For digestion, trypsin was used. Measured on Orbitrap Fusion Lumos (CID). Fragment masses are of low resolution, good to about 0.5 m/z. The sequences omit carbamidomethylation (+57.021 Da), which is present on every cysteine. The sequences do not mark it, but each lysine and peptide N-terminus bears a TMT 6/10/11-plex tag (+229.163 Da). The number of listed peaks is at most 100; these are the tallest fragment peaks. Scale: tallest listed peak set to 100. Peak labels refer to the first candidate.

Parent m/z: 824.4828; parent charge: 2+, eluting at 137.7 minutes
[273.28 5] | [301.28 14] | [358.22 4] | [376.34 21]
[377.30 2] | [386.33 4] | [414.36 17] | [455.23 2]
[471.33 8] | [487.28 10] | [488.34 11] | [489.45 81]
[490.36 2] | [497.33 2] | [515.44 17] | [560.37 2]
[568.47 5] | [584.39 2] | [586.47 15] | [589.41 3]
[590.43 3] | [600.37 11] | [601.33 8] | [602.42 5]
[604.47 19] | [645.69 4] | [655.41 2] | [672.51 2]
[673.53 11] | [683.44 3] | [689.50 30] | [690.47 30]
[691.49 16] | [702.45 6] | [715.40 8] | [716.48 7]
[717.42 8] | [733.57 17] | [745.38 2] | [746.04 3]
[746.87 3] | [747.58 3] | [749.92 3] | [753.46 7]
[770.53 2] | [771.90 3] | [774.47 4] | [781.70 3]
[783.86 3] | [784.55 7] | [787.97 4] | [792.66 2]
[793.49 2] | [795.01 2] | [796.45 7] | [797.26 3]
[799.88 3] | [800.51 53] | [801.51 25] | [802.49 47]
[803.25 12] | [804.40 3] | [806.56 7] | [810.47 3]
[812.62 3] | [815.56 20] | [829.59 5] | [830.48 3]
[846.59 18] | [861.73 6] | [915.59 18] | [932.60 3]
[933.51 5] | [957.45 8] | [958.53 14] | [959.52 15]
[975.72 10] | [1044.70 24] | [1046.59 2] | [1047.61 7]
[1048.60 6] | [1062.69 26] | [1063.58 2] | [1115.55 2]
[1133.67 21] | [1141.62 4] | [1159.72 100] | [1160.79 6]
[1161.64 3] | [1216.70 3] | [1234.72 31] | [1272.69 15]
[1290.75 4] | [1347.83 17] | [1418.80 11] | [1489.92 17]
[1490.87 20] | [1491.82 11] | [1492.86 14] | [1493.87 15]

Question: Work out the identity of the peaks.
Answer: 376.34: y1, 489.45: y2, 604.47: y3, 733.57: y4, 846.59: y5, 975.72: y6, 488.34: y6²⁺, 1062.69: y7, 1133.67: y8, 1234.72: y9, 1347.83: y10, 301.28: b1, 414.36: b2, 515.44: b3, 586.47: b4, 673.53: b5, 802.49: b6, 915.59: b7, 1044.70: b8, 1159.72: b9, 1272.69: b10, 471.33: y2-H2O, 715.40: y4-H2O, 829.59: y5-NH3, 958.53: y6-NH3, 1216.70: y9-H2O, 497.33: b3-H2O, 568.47: b4-H2O, 655.41: b5-H2O, 784.55: b6-H2O, 1141.62: b9-H2O, 273.28: a1, 386.33: a2, 487.28: a3, 815.56: prec-H2O²⁺, 377.30: y1 M+1, 490.36: y2 M+1, 830.48: y5-NH3 M+1, 1063.58: y7 M+1, 1160.79: b9 M+1

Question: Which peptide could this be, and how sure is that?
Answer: ALTASEIEDLK
Match confidence: 0.99
Alternative assignments: none close

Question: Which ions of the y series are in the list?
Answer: y1, y2, y3, y4, y5, y6, y7, y8, y9 and y10.

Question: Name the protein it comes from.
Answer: Hyaluronan mediated motility receptor (HMMR, O75330), residues 464 to 474.